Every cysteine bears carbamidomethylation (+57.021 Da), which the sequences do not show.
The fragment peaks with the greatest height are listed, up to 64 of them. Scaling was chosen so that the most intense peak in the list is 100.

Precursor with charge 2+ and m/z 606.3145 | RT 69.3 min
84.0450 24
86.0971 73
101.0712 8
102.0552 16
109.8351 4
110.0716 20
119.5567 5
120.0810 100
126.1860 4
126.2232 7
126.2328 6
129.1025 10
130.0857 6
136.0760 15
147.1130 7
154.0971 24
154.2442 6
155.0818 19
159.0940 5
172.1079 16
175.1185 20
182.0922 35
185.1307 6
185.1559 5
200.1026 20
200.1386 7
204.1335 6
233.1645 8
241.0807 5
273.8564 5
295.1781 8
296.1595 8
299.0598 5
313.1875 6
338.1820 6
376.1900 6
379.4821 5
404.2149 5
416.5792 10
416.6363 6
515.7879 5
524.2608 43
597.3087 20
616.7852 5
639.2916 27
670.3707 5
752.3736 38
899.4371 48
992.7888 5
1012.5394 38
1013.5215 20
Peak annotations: 120.0810 -> Imm-F; 86.0971 -> Imm-L/I; 899.4371 -> y6; 524.2608 -> y3; 752.3736 -> y5; 182.0922 -> b2-H2O; 639.2916 -> y4; 84.0450 -> Imm-Q-NH3; 597.3087 -> p-H2O^2; 175.1185 -> y1; 200.1026 -> b2; 172.1079 -> a2; 136.0760 -> Imm-Y; 296.1595 -> b3-NH3; 101.0712 -> a1; 295.1781 -> b3-H2O; 313.1875 -> b3; 338.1820 -> y2; 159.0940 -> Imm-W
Potential peptides:
#1 QALFLDWYR, secure, 99%
Modifications: none | Elemental formula: C59H82N14O14 | Mass error: +0.8 ppm | Cleavages seen: 7 of 8 | Source protein: LP09696p (Tango9, Q9VGF5) | Observed mass: 1210.614 Da | Residues the ladder does not order: Q1-A2

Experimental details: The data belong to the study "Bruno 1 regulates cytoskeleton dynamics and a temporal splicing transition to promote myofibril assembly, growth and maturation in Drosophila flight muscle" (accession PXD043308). Organism(s): Drosophila melanogaster. Proteins were digested with trypsin. The spectra come from Q Exactive HF, and fragmentation was by HCD.